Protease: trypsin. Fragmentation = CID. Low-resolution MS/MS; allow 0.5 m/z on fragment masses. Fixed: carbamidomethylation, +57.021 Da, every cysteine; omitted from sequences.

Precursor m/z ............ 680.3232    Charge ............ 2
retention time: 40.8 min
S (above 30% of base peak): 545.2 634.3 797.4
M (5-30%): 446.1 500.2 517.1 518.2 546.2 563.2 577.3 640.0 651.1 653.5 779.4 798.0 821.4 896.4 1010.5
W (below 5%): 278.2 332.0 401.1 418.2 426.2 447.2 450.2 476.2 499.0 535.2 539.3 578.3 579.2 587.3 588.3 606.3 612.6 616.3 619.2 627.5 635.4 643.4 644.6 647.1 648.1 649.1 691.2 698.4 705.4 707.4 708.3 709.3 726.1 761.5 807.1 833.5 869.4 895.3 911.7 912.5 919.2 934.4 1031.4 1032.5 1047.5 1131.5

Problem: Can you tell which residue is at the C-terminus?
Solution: Lysine [K].

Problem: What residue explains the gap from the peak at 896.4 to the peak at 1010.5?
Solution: The residue mass of asparagine (N) is 114.0, which matches the gap of 114.1.

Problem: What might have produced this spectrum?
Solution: EGYNVYGTESIK
Chance of being right: 99%

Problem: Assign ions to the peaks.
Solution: {"476.2": "y(4)", "577.3": "y(5) +T", "634.3": "y(6) +G", "797.4": "y(7) +Y", "896.4": "y(8) +V", "1010.5": "y(9) +N", "563.2": "b(5)", "616.3": "y(6)-18", "779.4": "y(7)-18", "332.0": "b(3)-18", "446.1": "b(4)-18", "545.2": "b(5)-18", "708.3": "b(6)-18", "535.2": "a(5)", "635.4": "y(6)+i"}

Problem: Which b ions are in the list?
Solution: b5.

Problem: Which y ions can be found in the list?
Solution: y4, y5, y6, y7, y8 and y9.